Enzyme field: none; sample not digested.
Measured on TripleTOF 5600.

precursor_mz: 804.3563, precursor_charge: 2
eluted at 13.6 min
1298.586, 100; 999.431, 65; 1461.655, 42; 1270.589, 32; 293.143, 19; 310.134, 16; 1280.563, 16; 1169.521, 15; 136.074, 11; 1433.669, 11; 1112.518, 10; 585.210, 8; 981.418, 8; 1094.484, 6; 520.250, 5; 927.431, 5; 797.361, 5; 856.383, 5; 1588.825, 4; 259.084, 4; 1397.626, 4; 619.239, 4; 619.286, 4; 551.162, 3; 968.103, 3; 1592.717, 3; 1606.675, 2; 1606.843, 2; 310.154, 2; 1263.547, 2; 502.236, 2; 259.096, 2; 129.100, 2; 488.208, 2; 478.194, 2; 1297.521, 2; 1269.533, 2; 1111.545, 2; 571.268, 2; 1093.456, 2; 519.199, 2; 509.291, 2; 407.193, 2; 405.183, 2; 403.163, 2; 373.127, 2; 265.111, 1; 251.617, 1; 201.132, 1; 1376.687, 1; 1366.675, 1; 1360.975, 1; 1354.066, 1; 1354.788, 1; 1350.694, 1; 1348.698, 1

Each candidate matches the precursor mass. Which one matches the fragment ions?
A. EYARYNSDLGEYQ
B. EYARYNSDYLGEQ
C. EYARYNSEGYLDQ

Selected: A, EYARYNSDLGEYQ. Looking at matched b and y ions, we get 8 for A, 4 for B and 3 for C.

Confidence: almost certain, 99%
Labelled peaks:
mz,ion
1298.586,b11
999.431,b8
1461.655,b12
1270.589,a11
310.134,y2
1280.563,b11-H2O
1169.521,b10
136.074,Imm-Y
1112.518,b9
981.418,b8-H2O
1094.484,b9-H2O
520.250,b4
797.361,b6
502.236,b4-H2O
478.194,y4-H2O
265.111,a2